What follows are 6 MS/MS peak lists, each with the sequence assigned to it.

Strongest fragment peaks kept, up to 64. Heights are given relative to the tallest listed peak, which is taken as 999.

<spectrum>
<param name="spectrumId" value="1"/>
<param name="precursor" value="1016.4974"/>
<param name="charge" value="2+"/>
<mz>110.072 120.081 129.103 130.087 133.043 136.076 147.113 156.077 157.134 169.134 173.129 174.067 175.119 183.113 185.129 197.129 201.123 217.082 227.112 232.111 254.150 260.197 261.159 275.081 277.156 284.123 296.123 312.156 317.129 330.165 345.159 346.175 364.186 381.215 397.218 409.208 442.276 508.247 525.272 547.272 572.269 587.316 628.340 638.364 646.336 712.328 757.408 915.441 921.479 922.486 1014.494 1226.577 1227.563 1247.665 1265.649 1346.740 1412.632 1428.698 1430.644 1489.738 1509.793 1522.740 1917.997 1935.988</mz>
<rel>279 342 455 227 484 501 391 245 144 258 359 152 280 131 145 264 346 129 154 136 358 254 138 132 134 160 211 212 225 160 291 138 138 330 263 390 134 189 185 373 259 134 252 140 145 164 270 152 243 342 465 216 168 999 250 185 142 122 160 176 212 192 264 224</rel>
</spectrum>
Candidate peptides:
#1 ISELSYLPDPC(cam)PLPSSEK, probability 0.90
Peak identities: y1-H2O (129.103), y1-NH3 (130.087), imm C(cam) (133.043), imm Y (136.076), y1 (147.113), a2 (173.129), b2-H2O (183.113), b2 (201.123), b3-H2O (312.156), b3 (330.165), internal-LSY-H2O (346.175), internal-LSY (364.186), y5 (547.272), y7 (757.408), y9 (1014.494), y11 (1226.577)

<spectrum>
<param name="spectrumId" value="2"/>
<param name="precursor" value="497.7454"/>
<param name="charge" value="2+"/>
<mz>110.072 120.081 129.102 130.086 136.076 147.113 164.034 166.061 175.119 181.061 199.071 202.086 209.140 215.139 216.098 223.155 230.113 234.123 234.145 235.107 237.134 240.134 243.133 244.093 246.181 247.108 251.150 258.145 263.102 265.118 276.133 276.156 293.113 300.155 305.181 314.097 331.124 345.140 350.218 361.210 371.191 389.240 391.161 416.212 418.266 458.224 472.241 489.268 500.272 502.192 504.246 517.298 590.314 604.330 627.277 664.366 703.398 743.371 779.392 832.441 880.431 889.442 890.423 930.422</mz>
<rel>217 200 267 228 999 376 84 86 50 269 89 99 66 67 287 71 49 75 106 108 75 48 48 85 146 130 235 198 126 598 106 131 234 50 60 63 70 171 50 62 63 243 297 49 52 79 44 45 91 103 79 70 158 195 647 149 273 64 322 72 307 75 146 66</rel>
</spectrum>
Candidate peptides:
#1 SQDFQLEK, probability 0.99
Peak identities: imm F (120.081), y1-H2O (129.102), y1-NH3 (130.086), y1 (147.113), b2-NH3 (199.071), b2 (216.098), y2-H2O (258.145), y2 (276.156), b3-NH3 (314.097), b3 (331.124), internal-QLE (371.191), y3 (389.240), internal-QDF (391.161), y4-NH3 (500.272), internal-DFQL (504.246), y4 (517.298), y5 (664.366), y6 (779.392), y7-H2O (889.442), y7-NH3 (890.423)

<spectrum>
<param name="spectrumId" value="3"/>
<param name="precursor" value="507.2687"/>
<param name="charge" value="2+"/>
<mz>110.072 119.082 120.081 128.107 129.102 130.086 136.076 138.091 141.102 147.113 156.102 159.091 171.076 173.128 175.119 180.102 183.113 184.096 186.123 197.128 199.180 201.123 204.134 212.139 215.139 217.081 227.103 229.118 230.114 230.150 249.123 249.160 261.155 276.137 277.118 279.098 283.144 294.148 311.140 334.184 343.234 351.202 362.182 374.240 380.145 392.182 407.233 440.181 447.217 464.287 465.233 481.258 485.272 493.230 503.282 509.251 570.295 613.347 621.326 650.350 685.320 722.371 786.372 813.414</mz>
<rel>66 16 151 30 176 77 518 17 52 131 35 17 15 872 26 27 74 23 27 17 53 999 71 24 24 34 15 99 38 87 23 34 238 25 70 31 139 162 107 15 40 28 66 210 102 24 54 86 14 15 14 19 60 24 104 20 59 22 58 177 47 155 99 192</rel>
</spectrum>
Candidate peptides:
#1 SLYFELGGK, probability 0.99
Peak identities: imm F (120.081), y1-H2O (129.102), y1-NH3 (130.086), imm Y (136.076), y1 (147.113), a2 (173.128), b2-H2O (183.113), y2-H2O (186.123), b2 (201.123), y2 (204.134), internal-FE-CO (249.123), y3 (261.155), internal-FE (277.118), internal-YF-CO (283.144), internal-YF (311.140), y4 (374.240), internal-YFE (440.181), y5-H2O (485.272), y5 (503.282), y6 (650.350), y7 (813.414)

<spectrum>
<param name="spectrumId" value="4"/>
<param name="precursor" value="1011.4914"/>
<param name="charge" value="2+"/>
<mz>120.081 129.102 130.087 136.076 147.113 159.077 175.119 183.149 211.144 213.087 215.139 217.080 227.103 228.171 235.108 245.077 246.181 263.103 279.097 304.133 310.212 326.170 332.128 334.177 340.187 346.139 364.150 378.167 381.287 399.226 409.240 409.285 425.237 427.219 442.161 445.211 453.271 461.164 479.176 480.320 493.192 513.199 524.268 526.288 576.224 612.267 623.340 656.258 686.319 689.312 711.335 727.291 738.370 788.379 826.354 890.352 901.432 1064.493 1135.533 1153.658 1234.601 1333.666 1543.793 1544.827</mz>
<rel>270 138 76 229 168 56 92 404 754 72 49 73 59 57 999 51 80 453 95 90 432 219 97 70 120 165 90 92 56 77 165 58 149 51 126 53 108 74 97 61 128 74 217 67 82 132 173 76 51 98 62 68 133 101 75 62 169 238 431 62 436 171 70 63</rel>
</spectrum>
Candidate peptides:
#1 DFTDPLVVAYYDVDYVK, probability 0.99
Peak identities: imm F (120.081), y1-H2O (129.102), y1-NH3 (130.087), imm Y (136.076), y1 (147.113), internal-PL-CO (183.149), internal-PL (211.144), internal-DP (213.087), internal-TD (217.080), y2-H2O (228.171), a2 (235.108), y2 (246.181), b2 (263.103), internal-YD (279.097), internal-PLV (310.212), internal-DPL (326.170), internal-VAY (334.177), b3-H2O (346.139), b3 (364.150), internal-YDV (378.167), y3 (409.240), internal-DPLV (425.237), internal-TDPL (427.219), internal-YYD (442.161), b4-H2O (461.164), b4 (479.176), internal-PLVVA (480.320), internal-YDVD (493.192), internal-AYYD (513.199), y4 (524.268), b5 (576.224), y5 (623.340), b6 (689.312), y6 (738.370), b7 (788.379), y7 (901.432), y8 (1064.493), y9 (1135.533), y10 (1234.601), y11 (1333.666), y13 (1543.793)

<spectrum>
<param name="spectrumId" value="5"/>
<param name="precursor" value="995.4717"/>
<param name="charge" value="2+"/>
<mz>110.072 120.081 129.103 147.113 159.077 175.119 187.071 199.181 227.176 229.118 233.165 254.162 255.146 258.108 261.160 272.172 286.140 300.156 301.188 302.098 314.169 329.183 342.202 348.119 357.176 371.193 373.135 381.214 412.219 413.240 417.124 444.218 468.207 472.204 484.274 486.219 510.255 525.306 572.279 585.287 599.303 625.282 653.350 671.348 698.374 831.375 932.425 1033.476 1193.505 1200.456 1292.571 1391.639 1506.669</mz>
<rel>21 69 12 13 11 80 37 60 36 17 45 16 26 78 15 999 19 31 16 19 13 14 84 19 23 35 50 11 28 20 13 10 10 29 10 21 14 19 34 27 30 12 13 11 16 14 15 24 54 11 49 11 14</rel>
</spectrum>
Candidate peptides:
#1 LLDAADVVC(cam)TTC(cam)VGAGDPR, probability 0.99
Peak identities: internal-DA-CO (159.077), y1 (175.119), internal-DA (187.071), a2 (199.181), b2 (227.176), internal-LD (229.118), y2-H2O (254.162), y2-NH3 (255.146), internal-DAA (258.108), y2 (272.172), internal-ADV (286.140), internal-LDA (300.156), internal-DVV (314.169), b3 (342.202), internal-AADV (357.176), internal-LDAA (371.193), internal-DAAD (373.135), b4 (413.240), y4 (444.218), b5 (484.274), y6 (572.279), b6 (599.303), y7 (671.348), b7 (698.374), y8 (831.375), y9 (932.425), y10 (1033.476), y11 (1193.505), y12 (1292.571), y13 (1391.639), y14 (1506.669)

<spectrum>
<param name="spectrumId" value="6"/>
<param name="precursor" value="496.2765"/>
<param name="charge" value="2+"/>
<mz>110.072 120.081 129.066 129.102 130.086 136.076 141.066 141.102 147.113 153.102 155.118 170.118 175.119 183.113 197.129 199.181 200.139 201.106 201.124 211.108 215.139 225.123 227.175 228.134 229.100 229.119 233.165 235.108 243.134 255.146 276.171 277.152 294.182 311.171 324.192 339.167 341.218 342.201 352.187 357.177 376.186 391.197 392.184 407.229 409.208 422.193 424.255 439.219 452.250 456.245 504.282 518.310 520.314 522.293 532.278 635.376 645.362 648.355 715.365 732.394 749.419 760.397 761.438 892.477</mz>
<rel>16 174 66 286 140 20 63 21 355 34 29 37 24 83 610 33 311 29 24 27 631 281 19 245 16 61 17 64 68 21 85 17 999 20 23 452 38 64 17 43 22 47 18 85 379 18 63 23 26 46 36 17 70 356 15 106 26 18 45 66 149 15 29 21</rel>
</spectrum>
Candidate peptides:
#1 ELNIIDFK, probability 0.99
Peak identities: imm F (120.081), y1-H2O (129.102), y1-NH3 (130.086), y1 (147.113), internal-II-CO (199.181), internal-LN-CO (200.139), internal-ID-CO (201.124), a2 (215.139), b2-H2O (225.123), internal-II (227.175), internal-LN (228.134), internal-ID (229.119), b2 (243.134), y2-H2O (276.171), y2-NH3 (277.152), y2 (294.182), b3-H2O (339.167), internal-LNI (341.218), internal-IID (342.201), b3 (357.177), internal-IDF (376.186), y3-H2O (391.197), y3-NH3 (392.184), y3 (409.208), b4-H2O (452.250), internal-NIID (456.245), y4-H2O (504.282), y4 (522.293), y5 (635.376), y6-NH3 (732.394), y6 (749.419)

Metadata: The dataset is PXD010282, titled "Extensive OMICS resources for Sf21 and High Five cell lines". Species listed for the study: Spodoptera frugiperda and Trichoplusia ni. The digest was prepared with trypsin. Note that fragments of known charge are reported as if singly charged.